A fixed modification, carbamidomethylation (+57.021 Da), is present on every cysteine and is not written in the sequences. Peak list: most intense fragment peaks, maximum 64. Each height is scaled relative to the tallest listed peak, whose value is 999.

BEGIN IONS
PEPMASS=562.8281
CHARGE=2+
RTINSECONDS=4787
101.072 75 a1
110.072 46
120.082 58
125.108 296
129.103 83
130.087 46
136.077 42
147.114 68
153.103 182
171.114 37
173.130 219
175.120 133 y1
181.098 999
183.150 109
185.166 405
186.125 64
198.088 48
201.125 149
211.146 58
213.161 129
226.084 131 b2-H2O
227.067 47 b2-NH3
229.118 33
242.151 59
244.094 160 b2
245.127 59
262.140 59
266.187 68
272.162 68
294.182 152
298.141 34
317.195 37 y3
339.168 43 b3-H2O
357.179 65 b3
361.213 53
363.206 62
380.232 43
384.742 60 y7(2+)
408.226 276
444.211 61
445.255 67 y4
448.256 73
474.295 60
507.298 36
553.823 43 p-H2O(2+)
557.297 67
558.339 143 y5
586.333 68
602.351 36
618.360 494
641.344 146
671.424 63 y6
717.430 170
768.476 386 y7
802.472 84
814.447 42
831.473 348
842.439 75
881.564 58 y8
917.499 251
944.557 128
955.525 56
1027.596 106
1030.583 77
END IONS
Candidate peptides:
#1 QDLPILQAAR [0.99]
Modified residues: none | Monoisotopic mass: 1123.6350 Da | Precursor error: +5.9 ppm | Matched intensity: 19% | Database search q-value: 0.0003 | Protein's organism: Candida albicans

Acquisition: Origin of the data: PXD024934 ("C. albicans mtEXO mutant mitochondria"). Species of origin: Candida albicans. The study examines how loss of the main mitochondrial RNA-degrading complex (mtEXO) changes the mitochondrial proteome of Candida albicans. Proteins from mitochondria isolated from mutant and control strains were compared by LC-MS/MS. Experimental condition: material: isolated mitochondria; extract: FASP trypsin digest. Cleavage enzyme: trypsin. Instrument: LTQ Orbitrap Elite; fragmentation: HCD.